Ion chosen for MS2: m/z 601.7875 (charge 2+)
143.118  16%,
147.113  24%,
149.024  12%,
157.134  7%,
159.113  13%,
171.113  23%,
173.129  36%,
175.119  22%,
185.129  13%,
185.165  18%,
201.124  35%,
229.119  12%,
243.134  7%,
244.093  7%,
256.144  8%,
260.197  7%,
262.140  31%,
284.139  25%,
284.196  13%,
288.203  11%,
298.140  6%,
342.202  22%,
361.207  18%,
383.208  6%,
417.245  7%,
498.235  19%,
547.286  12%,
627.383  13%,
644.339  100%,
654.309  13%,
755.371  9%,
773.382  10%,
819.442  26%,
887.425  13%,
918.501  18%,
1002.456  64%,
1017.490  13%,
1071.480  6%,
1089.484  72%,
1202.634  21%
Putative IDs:
#1 LSDNEPWVDK [0.99]
Formula: C53H79N13O19; Theoretical neutral mass: 1201.5615 Da; Bond coverage: 9 of 9; Protein: Cell cycle checkpoint protein RAD17 (Rad17, Q6NXW6); Position in protein: 84-93; Species: Mus musculus; Measured neutral mass: 1201.560 Da; Order taken from the database: none
Peak labels: 147.113 y1 | 262.140 y2 | 361.207 y3 | 547.286 y4 | 644.339 y5 | 773.382 y6 | 887.425 y7 | 1002.456 y8 | 1089.484 y9 | 201.124 b2 | 755.371 y6-H2O | 1071.480 y9-H2O | 298.140 b3-H2O | 173.129 a2 | 244.093 int. NE | 256.144 int. PW-CO | 284.139 int. PW | 383.208 int. PWV | 498.235 int. PWVD

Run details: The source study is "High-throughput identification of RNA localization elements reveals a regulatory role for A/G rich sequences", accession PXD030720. Species of origin: Mus musculus. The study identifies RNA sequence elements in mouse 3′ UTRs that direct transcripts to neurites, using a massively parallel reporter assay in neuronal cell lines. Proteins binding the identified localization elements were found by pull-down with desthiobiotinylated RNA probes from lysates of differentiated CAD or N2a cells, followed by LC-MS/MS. Conditions of this sample: material: RNA pull-down eluate from differentiated neuronal cell lysate; extract: desthiobiotinylated RNA affinity purification. Cleaved with trypsin. The experiment used Q Exactive HF as its mass spectrometer. Where isotope peaks gave a fragment's charge, it was converted to its singly charged m/z.